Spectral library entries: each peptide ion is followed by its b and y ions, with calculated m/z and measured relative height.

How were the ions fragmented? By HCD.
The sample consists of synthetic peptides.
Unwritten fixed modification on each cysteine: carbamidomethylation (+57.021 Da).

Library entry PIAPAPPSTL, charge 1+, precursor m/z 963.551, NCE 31
- 211.1441 | 2 b2
- 282.1812 | 6 b3
- 379.2340 | 5 b4
- 417.2344 | 4 y4
- 450.2711 | 7 b5
- 514.2871 | 100 y5
- 547.3239 | 3 b6
- 585.3243 | 2 y6
- 682.3770 | 12 y7
- 731.4086 | 1 b8
- 753.4141 | 8 y8

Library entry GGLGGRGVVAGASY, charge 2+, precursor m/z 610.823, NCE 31
- 182.0812 | 47 y1
- 228.1343 | 5 b3
- 269.1132 | 100 y2
- 285.1557 | 2 b4
- 340.1503 | 4 y3
- 397.1718 | 4 y4
- 412.7405 | 4 b10++
- 441.2512 | 13 b11++
- 468.2089 | 7 y5
- 476.7698 | 11 b12++
- 498.2783 | 5 b6
- 520.2858 | 9 b13++
- 555.2997 | 1 b7
- 567.2773 | 3 y6
- 654.3682 | 19 b8
- 753.4366 | 40 b9
- 824.4737 | 35 b10
- 881.4952 | 37 b11
- 936.4897 | 3 y10
- 952.5323 | 82 b12
- 993.5112 | 8 y11
- 1039.5643 | 20 b13

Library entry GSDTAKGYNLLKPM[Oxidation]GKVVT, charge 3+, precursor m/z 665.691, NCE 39
- 120.0655 | 87 y1
- 145.0608 | 64 b2
- 219.1339 | 73 y2
- 260.0877 | 44 b3
- 361.1354 | 62 b4
- 374.2071 | 22 y7++
- 432.1725 | 67 b5
- 446.2973 | 7 y4
- 503.3188 | 24 y5
- 560.2675 | 27 b6
- 617.2889 | 40 b7
- 650.3542 | 7 y6
- 747.4069 | 42 y7
- 780.3522 | 47 b8
- 839.4351 | 16 b16++
- 894.3952 | 100 b9
- 1007.4792 | 51 b10
- 1120.5634 | 31 b11
- 1248.6583 | 16 b12

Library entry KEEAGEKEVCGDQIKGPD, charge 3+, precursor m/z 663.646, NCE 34
- 231.0975 | 100 y2
- 258.1448 | 15 b2
- 288.1190 | 91 y3
- 387.1874 | 9 b3
- 416.2140 | 80 y4
- 451.2167 | 17 b8++
- 458.2245 | 9 b4
- 495.2215 | 9 y9++
- 500.7509 | 11 b9++
- 515.2460 | 9 b5
- 529.2980 | 13 y5
- 580.7662 | 2 b10++
- 609.2770 | 2 y11++
- 644.2886 | 26 b6
- 657.3566 | 7 y6
- 666.7905 | 15 b12++
- 673.3245 | 7 y12++
- 730.8198 | 13 b13++
- 766.3565 | 4 y14++
- 772.3835 | 13 y7
- 787.3618 | 7 b14++
- 801.8751 | 7 y15++
- 829.4050 | 15 y8
- 866.3964 | 9 y16++
- 879.9200 | 4 b16++
- 901.4261 | 7 b8
- 930.9177 | 9 y17++
- 989.4357 | 15 y9
- 1000.4946 | 7 b9
- 1088.5040 | 7 y10

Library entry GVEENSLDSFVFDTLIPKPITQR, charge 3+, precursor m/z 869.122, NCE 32
- 157.0972 | 24 b2
- 175.1190 | 3 y1
- 286.1397 | 10 b3
- 303.1775 | 2 y2
- 404.2252 | 5 y3
- 415.1823 | 3 b4
- 420.2585 | 5 y7++
- 476.8005 | 2 y8++
- 529.2253 | 1 b5
- 583.8664 | 5 y10++
- 614.3621 | 23 y5
- 616.2573 | 3 b6
- 641.3799 | 2 y11++
- 714.9141 | 8 y12++
- 742.4570 | 3 y6
- 764.4483 | 7 y13++
- 837.9825 | 5 y14++
- 839.5098 | 100 y7
- 881.4985 | 12 y15++
- 939.0120 | 18 y16++
- 952.5938 | 19 y8
- 995.5540 | 8 y17++
- 1039.0701 | 7 y18++
- 1065.6779 | 6 y9
- 1096.0916 | 6 y19++
- 1152.0939 | 1 b21++
- 1160.6128 | 3 y20++
- 1166.7256 | 8 y10
- 1281.7526 | 9 y11
- 1428.8209 | 14 y12
- 1527.8893 | 4 y13

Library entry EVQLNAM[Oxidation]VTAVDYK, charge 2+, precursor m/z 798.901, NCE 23
- 147.1128 | 14 y1
- 229.1183 | 12 b2
- 310.1761 | 41 y2
- 357.1768 | 92 b3
- 425.2031 | 91 y3
- 470.2609 | 28 b4
- 507.2522 | 2 y9++
- 524.2715 | 26 y4
- 564.2737 | 4 y10++
- 584.3038 | 13 b5
- 595.3086 | 31 y5
- 620.8157 | 14 y11++
- 655.3409 | 15 b6
- 684.8450 | 87 y12++
- 696.3563 | 55 y6
- 734.3792 | 5 y13++
- 795.4247 | 33 y7
- 802.3763 | 7 b7
- 901.4448 | 7 b8
- 942.4601 | 45 y8
- 1002.4924 | 5 b9
- 1013.4972 | 63 y9
- 1073.5295 | 4 b10
- 1127.5402 | 100 y10
- 1172.5980 | 10 b11
- 1240.6241 | 56 y11
- 1287.6249 | 4 b12
- 1368.6827 | 9 y12

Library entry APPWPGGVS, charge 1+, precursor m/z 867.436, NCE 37
- 169.0972 | 88 b2
- 205.1183 | 2 y2
- 262.1397 | 2 y3
- 266.1499 | 64 b3
- 319.1612 | 5 y4
- 416.2140 | 100 y5
- 452.2292 | 24 b4
- 549.2820 | 2 b5
- 602.2933 | 12 y6
- 699.3461 | 6 y7
- 762.3933 | 1 b8
- 796.3988 | 36 y8

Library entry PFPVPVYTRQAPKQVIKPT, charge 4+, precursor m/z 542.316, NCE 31
- 120.0655 | 11 y1
- 217.1183 | 20 y2
- 245.1284 | 47 b2
- 342.1812 | 2 b3
- 345.2133 | 9 y3
- 441.2496 | 4 b4
- 455.7896 | 2 y8++
- 458.2973 | 3 y4
- 537.2998 | 2 b14+++
- 538.3024 | 3 b5
- 555.3375 | 3 y10++
- 557.3657 | 3 y5
- 576.0052 | 100 y15+++
- 608.0173 | 2 b16+++
- 609.0280 | 6 y16+++
- 628.8430 | 2 b11++
- 641.3789 | 33 y17+++
- 683.9119 | 3 y12++
- 685.4243 | 3 y6
- 690.4017 | 6 y18+++
- 741.4168 | 2 b13++
- 765.4435 | 8 y13++
- 814.9778 | 3 y14++
- 854.9803 | 5 b15++
- 863.5042 | 77 y15++
- 910.5720 | 2 y8
- 913.0383 | 2 y16++

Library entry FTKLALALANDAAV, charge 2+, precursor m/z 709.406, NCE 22
- 118.0863 | 11 y1
- 189.1234 | 46 y2
- 249.1234 | 10 b2
- 260.1605 | 8 y3
- 377.2183 | 8 b3
- 489.2303 | 16 y5
- 490.3024 | 11 b4
- 560.2675 | 52 y6
- 561.3395 | 27 b5
- 579.8295 | 69 b11++
- 615.3481 | 100 b12++
- 650.8666 | 89 b13++
- 673.3515 | 42 y7
- 674.4236 | 55 b6
- 744.3887 | 27 y8
- 745.4607 | 54 b7
- 857.4727 | 14 y9
- 858.5447 | 67 b8
- 929.5818 | 29 b9
- 1043.6248 | 8 b10
- 1158.6517 | 15 b11
- 1229.6888 | 33 b12

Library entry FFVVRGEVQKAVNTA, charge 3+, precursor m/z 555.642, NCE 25
- 191.1026 | 8 y2
- 295.1441 | 23 b2
- 305.1456 | 2 y3
- 394.2125 | 3 b3
- 418.2267 | 1 b7++
- 586.8228 | 2 y11++
- 603.3461 | 3 y6
- 631.3562 | 2 b11++
- 636.3569 | 23 y12++
- 680.8904 | 4 b12++
- 685.8912 | 100 y13++
- 706.4035 | 5 b6
- 731.4046 | 11 y7
- 737.9119 | 10 b13++
- 759.4254 | 27 y14++
- 788.4357 | 6 b14++
- 835.4461 | 2 b7
- 1062.5731 | 1 b9

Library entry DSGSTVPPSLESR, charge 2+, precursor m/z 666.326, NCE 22
- 347.1198 | 3 b4
- 393.2112 | 7 y7++
- 448.1674 | 4 b5
- 547.2358 | 25 b6
- 688.3624 | 2 y6
- 785.4152 | 100 y7
- 884.4836 | 6 y8
- 985.5313 | 3 y9